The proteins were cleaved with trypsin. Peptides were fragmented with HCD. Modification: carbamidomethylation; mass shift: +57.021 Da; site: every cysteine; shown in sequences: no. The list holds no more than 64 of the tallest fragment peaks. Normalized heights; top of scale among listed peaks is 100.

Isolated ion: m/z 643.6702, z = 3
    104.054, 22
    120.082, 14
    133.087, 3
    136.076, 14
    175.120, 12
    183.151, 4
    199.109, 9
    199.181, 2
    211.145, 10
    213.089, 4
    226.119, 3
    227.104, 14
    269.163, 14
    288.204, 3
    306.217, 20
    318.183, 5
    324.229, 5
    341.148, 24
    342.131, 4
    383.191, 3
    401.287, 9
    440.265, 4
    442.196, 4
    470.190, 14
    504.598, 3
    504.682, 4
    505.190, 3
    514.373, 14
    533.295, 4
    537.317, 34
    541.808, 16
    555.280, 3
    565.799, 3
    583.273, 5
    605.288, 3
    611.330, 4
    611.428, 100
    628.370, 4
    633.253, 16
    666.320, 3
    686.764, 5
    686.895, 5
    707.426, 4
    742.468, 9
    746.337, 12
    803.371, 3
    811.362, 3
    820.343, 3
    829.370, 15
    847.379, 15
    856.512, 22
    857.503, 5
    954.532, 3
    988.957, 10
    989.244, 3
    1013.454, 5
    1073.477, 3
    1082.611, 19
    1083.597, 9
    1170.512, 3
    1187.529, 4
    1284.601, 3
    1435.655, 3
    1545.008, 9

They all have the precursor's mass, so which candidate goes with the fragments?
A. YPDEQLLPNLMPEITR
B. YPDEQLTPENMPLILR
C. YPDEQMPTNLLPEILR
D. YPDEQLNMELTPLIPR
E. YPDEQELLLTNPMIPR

Best fit: B

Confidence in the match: firm
Peak assignments: [(175.120, "y1"), (288.204, "y2"), (401.287, "y3"), (514.373, "y4"), (611.428, "y5"), (306.217, "y5^2"), (742.468, "y6"), (856.512, "y7"), (1082.611, "y9"), (541.808, "y9^2"), (505.190, "b4"), (633.253, "b5"), (746.337, "b6"), (847.379, "b7"), (1073.477, "b9"), (1187.529, "b10"), (533.295, "y9-NH3^2"), (829.370, "b7-H2O"), (1170.512, "b10-NH3"), (183.151, "internal PL-CO"), (199.109, "internal TP"), (211.145, "internal PL"), (213.089, "internal PD"), (227.104, "internal PE"), (324.229, "internal PLI"), (341.148, "internal PEN"), (342.131, "internal PDE"), (442.196, "internal TPEN"), (470.190, "internal PDEQ"), (583.273, "internal PDEQL"), (104.054, "M immonium"), (136.076, "Y immonium")]